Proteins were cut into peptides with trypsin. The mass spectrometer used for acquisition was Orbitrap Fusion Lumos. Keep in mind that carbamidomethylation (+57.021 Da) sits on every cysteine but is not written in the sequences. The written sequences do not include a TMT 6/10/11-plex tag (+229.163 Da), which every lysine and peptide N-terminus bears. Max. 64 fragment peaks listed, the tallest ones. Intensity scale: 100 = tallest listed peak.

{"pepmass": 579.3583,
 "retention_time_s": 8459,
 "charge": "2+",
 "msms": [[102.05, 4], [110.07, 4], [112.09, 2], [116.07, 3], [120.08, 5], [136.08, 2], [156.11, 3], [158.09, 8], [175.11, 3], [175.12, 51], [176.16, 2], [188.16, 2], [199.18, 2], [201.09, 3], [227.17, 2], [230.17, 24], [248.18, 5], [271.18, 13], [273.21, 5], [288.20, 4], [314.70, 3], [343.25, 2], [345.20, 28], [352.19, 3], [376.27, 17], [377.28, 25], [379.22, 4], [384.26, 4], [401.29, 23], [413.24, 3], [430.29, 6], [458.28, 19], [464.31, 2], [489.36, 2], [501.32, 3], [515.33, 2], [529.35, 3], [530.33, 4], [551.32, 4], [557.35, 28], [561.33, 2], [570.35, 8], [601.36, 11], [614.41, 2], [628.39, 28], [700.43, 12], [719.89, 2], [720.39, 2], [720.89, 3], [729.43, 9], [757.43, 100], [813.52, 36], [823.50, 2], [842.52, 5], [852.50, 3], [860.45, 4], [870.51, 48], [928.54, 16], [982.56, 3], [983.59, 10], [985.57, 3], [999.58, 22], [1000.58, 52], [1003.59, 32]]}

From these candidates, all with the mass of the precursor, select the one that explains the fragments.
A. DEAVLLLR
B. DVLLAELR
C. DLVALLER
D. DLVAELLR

D, that is, DLVAELLR. Number of matched b and y ions: 8 for A, 8 for B, 10 for C and 14 for D.

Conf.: almost certain
Matched peaks:
m/z 102.05: imm. E
m/z 112.09: imm. R-NH3
m/z 158.09: y1-NH3
m/z 175.12: y1
m/z 199.18: internal LL-CO
m/z 201.09: internal AE
m/z 227.17: internal LL
m/z 230.17: tag ion
m/z 271.18: y2-NH3
m/z 288.20: y2
m/z 345.20: b1
m/z 384.26: y3-NH3
m/z 401.29: y3
m/z 413.24: internal LVAE
m/z 430.29: a2
m/z 458.28: b2
m/z 529.35: a3
m/z 530.33: y4
m/z 557.35: b3
m/z 570.35: p-H2O++
m/z 601.36: y5
m/z 628.39: b4
m/z 700.43: y6
m/z 729.43: a5
m/z 757.43: b5
m/z 813.52: y7
m/z 842.52: a6
m/z 852.50: b6-H2O
m/z 870.51: b6
m/z 983.59: b7